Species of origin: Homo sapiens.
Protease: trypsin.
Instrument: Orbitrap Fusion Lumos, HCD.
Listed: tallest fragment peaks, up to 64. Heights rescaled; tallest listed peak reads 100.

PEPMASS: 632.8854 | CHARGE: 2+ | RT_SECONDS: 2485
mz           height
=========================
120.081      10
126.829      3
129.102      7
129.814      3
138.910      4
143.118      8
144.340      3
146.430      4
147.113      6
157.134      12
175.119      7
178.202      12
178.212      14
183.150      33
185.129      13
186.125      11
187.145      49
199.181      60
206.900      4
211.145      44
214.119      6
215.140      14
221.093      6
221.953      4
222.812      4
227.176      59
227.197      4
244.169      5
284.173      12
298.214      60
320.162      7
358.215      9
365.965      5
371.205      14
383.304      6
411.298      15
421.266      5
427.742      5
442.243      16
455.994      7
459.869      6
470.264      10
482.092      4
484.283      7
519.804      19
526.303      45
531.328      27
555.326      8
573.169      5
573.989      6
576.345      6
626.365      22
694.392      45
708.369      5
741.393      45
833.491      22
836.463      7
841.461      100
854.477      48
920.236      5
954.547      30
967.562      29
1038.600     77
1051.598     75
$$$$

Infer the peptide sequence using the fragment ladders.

Taking the precursor at m/z 632.8854 with its charge of 2+, we get a neutral mass of 1263.756 Da.

The y ladder begins at 19.018 (water plus a proton) and is read from the C-terminus:
y1 147.113: +128.095 = K
y2 284.173: +137.060 = H
y3 371.205: +87.032 = S
y4 442.243: +71.038 = A
y5 555.326: +113.083 = L/I
y6 626.365: +71.039 = A
y7 741.393: +115.028 = D
y8 854.477: +113.084 = L/I
y9 967.562: +113.085 = L/I
y10 1038.600: +71.038 = A
Gap between the last y ion and the whole peptide (MH+): 226.16 = tentatively L/I + L/I

b series, N-terminal residue first, counted from a proton (1.007):
b2 227.176: +226.169 = tentatively L/I + L/I
b3 298.214: +71.038 = A
b4 411.298: +113.084 = L/I

From these steps alone: {226.169}ALLDALASHK. Read L as L or I.

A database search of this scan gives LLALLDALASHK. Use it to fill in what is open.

The gap of 226.169 is LL, calculated 226.168.
Whole peptide: calculated 1263.755 Da, measured 1263.756.

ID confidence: confident, 99%
Labelled peaks:
- 147.113: y1
- 284.173: y2
- 371.205: y3
- 442.243: y4
- 555.326: y5
- 626.365: y6
- 741.393: y7
- 854.477: y8
- 427.742: y8(2+)
- 967.562: y9
- 484.283: y9(2+)
- 1038.600: y10
- 519.804: y10(2+)
- 576.345: y11(2+)
- 227.176: b2
- 298.214: b3
- 411.298: b4
- 129.102: y1-H2O
- 836.463: y8-H2O
- 199.181: a2
- 383.304: a4
- 157.134: internal LA-CO
- 185.129: internal LA
Apparently also in the isolation window: TLPLFYGSIVR, charge 2, m/z 633.37; its peaks: y1 175.119, b2 215.140, y5 531.328, y6 694.392, y7 841.461, y8 954.547, y9 1051.598